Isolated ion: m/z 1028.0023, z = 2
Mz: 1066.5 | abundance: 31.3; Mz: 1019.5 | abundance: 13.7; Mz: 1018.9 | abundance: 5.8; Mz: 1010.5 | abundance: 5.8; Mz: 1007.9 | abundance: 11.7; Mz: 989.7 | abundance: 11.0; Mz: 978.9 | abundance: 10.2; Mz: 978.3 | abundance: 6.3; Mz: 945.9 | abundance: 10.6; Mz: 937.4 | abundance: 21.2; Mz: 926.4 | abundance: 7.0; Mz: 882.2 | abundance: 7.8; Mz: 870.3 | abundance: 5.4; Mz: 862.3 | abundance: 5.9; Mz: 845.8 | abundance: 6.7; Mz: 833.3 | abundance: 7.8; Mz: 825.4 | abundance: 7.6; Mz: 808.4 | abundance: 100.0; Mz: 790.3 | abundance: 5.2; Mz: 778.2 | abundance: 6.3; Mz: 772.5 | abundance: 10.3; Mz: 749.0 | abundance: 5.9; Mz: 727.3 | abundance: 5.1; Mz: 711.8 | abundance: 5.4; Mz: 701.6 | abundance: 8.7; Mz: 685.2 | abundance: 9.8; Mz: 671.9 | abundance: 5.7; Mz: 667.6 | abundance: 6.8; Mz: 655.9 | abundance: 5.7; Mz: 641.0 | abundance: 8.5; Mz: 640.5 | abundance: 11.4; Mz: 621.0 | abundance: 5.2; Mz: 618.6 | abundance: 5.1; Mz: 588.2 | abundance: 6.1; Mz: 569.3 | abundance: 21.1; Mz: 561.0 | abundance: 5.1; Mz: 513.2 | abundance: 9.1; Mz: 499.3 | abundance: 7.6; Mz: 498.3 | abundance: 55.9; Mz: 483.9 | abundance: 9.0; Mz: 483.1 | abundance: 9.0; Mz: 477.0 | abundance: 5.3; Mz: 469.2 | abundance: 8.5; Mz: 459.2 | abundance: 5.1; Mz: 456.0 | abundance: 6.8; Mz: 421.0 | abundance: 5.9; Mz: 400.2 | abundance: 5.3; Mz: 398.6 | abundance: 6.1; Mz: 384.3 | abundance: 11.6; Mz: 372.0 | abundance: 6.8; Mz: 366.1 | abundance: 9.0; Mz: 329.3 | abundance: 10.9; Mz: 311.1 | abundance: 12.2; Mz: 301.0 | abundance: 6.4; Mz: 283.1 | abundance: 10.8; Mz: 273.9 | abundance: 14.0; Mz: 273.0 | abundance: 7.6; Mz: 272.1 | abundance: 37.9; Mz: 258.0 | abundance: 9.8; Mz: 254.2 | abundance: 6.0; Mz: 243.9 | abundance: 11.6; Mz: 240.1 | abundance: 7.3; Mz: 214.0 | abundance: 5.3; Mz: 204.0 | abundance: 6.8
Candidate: AVSAATTTSAQEEPAAAPEPR
Assignment confidence: very strong
Mods: none
Theoretical neutral mass: 2053.9916 Da
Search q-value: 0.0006
From protein: Serine/arginine repetitive matrix protein 1 (Srrm1, Q52KI8)
Position in protein: 890-910
Taxon: Mus musculus
Neutral mass: 2053.990 Da
Peptide ends: one end was not made by the enzyme
Stretches of unproven order: A1-S3, T8-S9, A10-Q11, P14-A16, P18-E19, P20-R21
What each peak is: 240.1 (b3-H2O), 254.2 (y2-H2O), 258.0 (b3), 272.1 (y2), 311.1 (b4-H2O), 329.3 (b4), 400.2 (b5), 483.1 (b6-H2O), 498.3 (y4), 499.3 (y4 isotope), 569.3 (y5), 727.3 (y14++), 790.3 (b9), 808.4 (y8), 937.4 (y9), 1066.5 (y10)

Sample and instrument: The origin of the sample is Mus musculus. Experimental condition: material: oncogene-expressing (E1A, HRas G12V) mouse embryonic fibroblasts; genotype: Rnf144b knockdown (shRNA); medium: DMEM with 10% FBS. Enzyme: trypsin. Which instrument and fragmentation? Orbitrap Eclipse and HCD. MS2 resolution: low (0.5 m/z tolerance).